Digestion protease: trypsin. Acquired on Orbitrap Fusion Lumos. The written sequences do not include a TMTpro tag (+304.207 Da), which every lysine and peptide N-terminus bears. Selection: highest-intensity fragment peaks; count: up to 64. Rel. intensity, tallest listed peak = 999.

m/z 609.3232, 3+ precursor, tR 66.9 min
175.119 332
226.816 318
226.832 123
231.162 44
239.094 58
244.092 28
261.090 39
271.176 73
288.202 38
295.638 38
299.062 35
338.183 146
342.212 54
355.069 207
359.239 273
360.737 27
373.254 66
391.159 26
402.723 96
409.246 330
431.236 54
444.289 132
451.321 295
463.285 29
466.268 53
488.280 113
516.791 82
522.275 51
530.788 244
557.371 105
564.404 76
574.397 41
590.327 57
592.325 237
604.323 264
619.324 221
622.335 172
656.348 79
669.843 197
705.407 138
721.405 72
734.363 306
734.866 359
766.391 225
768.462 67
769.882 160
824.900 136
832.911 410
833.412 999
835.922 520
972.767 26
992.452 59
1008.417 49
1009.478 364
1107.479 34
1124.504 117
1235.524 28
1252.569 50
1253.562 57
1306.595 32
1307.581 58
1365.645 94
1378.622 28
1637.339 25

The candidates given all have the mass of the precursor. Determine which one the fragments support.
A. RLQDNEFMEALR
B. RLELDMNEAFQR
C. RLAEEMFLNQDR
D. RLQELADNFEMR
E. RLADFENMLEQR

A; RLQDNEFMEALR. Matched b and y ions: 19 for A, 5 for B, 5 for C, 6 for D and 5 for E.

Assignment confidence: 99%
Ions assigned: 175.119 [y1]; 288.202 [y2]; 359.239 [y3]; 488.280 [y4]; 619.324 [y5]; 766.391 [y6]; 1009.478 [y8]; 1124.504 [y9]; 1252.569 [y10]; 1365.645 [y11]; 231.162 [b1^2+]; 574.397 [b2]; 409.246 [b4^2+]; 466.268 [b5^2+]; 530.788 [b6^2+]; 604.323 [b7^2+]; 669.843 [b8^2+]; 734.363 [b9^2+]; 769.882 [b10^2+]; 271.176 [y2-17]; 342.212 [y3-17]; 992.452 [y8-17]; 1107.479 [y9-17]; 1235.524 [y10-17]; 557.371 [b2-17]; 522.275 [b6-17^2+]; 244.092 [QD internal]; 261.090 [ME internal]; 391.159 [NEF internal]; 734.866 [b9^2+ isotope]